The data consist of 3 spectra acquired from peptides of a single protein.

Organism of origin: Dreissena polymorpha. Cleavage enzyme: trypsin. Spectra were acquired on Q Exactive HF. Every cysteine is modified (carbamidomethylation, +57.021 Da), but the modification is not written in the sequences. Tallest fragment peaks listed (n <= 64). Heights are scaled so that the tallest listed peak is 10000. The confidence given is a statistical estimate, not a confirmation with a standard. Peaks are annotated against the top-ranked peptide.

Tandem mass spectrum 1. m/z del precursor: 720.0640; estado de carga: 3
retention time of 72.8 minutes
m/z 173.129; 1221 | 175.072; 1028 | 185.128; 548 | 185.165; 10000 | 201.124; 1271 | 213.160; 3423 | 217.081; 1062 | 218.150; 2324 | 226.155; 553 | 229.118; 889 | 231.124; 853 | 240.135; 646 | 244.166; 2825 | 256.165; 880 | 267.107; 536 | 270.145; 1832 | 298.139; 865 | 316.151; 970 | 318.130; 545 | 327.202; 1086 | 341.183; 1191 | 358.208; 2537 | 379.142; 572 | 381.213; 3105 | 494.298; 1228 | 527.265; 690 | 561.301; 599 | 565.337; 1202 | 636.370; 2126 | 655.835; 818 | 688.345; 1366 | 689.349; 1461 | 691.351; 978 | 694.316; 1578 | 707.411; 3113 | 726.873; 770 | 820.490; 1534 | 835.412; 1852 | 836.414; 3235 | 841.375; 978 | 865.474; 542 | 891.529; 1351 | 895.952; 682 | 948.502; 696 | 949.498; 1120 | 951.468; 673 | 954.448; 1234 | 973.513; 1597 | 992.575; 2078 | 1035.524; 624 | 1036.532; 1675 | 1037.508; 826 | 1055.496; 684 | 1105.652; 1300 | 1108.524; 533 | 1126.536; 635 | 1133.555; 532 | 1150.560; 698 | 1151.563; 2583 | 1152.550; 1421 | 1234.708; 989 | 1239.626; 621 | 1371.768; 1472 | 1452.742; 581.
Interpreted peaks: 185.128 = internal-AL, 185.165 = a2, 201.124 = y2-NH3, 213.160 = b2, 217.081 = internal-SE, 218.150 = y2, 256.165 = internal-ALA, 267.107 = internal-HE, 318.130 = internal-SET, 327.202 = internal-ALAA, 381.213 = y3, 494.298 = y4, 527.265 = b9++, 565.337 = y5, 636.370 = y6, 707.411 = y7, 820.490 = y8, 865.474 = y16++, 891.529 = y9, 973.513 = y18++, 992.575 = y10, 1035.524 = b9-H2O, 1105.652 = y11, 1234.708 = y12, 1371.768 = y13
Matches:
* VLSETEKHELTALAAALYAK - confident
Probable co-eluting peptide: SSIDSLFCAVNPK (2+), giving 175.072 = b2, 244.166 = y2, 358.208 = y3, 688.345 = y6, 835.412 = y7, 948.502 = y8, 1150.560 = y10

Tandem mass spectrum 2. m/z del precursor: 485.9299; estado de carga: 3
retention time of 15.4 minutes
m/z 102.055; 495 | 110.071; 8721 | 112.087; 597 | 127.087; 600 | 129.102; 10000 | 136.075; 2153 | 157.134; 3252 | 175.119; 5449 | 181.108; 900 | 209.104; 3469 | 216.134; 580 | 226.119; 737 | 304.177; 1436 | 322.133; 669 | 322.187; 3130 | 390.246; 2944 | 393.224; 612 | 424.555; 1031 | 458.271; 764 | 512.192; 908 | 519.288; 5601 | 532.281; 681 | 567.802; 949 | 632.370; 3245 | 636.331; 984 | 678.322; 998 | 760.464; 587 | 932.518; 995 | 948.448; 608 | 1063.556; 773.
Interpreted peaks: 102.055 = imm E, 110.071 = imm H, 112.087 = imm R-NH3, 157.134 = a2, 175.119 = y1, 181.108 = internal-HA-CO, 209.104 = internal-HA, 216.134 = internal-SK, 304.177 = b3-H2O, 322.187 = b3, 390.246 = y3, 393.224 = b4, 424.555 = y11+++, 519.288 = y4, 532.281 = y9++, 567.802 = y10++, 632.370 = y5, 636.331 = y11++, 760.464 = y6, 932.518 = y8, 1063.556 = y9
Matches:
* AIHAMGDKIESKR - confident

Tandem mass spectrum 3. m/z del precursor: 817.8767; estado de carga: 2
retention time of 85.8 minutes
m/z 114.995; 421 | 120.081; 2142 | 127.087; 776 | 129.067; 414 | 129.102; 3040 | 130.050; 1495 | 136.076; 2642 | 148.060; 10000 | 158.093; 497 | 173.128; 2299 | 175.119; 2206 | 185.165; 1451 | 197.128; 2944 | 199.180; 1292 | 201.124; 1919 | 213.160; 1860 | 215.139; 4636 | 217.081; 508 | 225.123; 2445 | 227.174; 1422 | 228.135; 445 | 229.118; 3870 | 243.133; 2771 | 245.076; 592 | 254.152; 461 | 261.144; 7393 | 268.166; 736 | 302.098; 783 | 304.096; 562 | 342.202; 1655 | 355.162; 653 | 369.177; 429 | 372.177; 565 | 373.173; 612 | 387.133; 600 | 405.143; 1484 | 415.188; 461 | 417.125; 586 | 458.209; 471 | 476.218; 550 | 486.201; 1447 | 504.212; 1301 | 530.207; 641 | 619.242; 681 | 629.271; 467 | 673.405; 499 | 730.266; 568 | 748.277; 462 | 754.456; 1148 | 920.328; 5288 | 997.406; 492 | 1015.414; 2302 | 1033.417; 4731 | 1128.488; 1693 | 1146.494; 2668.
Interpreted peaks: 130.050 = y1-H2O, 148.060 = y1, 173.128 = internal-TV-CO, 185.165 = internal-LV-CO, 199.180 = internal-IL-CO, 201.124 = internal-TV, 213.160 = internal-LV, 217.081 = internal-DT, 227.174 = internal-IL, 229.118 = internal-DI, 243.133 = y2-H2O, 245.076 = internal-DE, 261.144 = y2, 302.098 = internal-DEG, 304.096 = b3, 342.202 = internal-DIL, 372.177 = y3-H2O, 373.173 = internal-GDTV, 387.133 = b4-H2O, 405.143 = b4, 417.125 = internal-DEGD, 476.218 = a5, 486.201 = b5-H2O, 504.212 = b5, 619.242 = b6, 730.266 = b7-H2O, 748.277 = b7, 920.328 = b9, 1033.417 = b10, 1128.488 = b11-H2O, 1146.494 = b11
Matches:
* MGDTVDEGDILVELE - confident

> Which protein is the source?
Propionyl-CoA carboxylase alpha chain, mitochondrial (DPMN_138067, A0A9D4JEA1).

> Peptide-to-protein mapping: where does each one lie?
AIHAMGDKIESKR (141-153), VLSETEKHELTALAAALYAK (487-506), MGDTVDEGDILVELE (685-699).

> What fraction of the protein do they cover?
Residues covered: 48; residues in the protein: 699; coverage: 7%.